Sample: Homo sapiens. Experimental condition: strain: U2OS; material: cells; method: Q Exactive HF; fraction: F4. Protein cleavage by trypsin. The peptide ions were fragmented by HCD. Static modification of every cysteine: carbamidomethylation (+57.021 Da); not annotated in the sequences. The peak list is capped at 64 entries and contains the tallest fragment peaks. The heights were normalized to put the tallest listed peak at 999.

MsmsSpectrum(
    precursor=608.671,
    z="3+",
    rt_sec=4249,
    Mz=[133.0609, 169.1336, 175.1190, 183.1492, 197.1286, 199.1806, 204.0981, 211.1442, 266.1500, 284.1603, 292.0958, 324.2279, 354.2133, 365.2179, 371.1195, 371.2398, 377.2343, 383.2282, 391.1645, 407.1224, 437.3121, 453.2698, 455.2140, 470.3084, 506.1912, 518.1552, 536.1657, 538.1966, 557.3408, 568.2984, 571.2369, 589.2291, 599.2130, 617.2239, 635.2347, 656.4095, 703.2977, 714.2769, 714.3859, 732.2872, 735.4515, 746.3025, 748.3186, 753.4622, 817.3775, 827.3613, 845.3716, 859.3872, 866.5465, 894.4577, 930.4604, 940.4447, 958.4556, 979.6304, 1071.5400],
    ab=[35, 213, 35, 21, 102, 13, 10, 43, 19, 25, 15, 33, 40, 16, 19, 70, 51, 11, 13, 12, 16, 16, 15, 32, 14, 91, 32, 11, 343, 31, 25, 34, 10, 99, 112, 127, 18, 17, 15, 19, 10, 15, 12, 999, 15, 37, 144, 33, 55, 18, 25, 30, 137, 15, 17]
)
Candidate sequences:
* EDSGM[Oxidation]VPLIIPVSVPVR [0.99]
Modifications: oxidation on M5; Theoretical neutral mass: 1822.9863 Da; Backbone bonds with an ion: 11 of 16; Species: Homo sapiens; Observed mass: 1822.991 Da; Order not fixed by the main ion series: E1-M5, P15-V16
Matched peaks:
169.1336: internal-VP-CO
175.1190: y1
183.1492: internal-PL-CO
197.1286: internal-VP
211.1442: internal-PL
266.1500: internal-PVS-H2O
284.1603: internal-PVS
292.0958: internal-SGM[Oxidation]
324.2279: internal-PLI
354.2133: y3-NH3
371.1195: b4-H2O
371.2398: y3
377.2343: y7++
383.2282: internal-PVSV
391.1645: internal-SGM[Oxidation]V
407.1224: internal-DSGM[Oxidation]
437.3121: internal-PLII
470.3084: y4
518.1552: b5-H2O
536.1657: b5
557.3408: y5
571.2369: b6-CH4SO
617.2239: b6-H2O
635.2347: b6
656.4095: y6
714.2769: b7-H2O
732.2872: b7
735.4515: y7-H2O
753.4622: y7
817.3775: a8
827.3613: b8-H2O
845.3716: b8
866.5465: y8
894.4577: b9-CH4SO
930.4604: a9
940.4447: b9-H2O
958.4556: b9
979.6304: y9
1071.5400: b10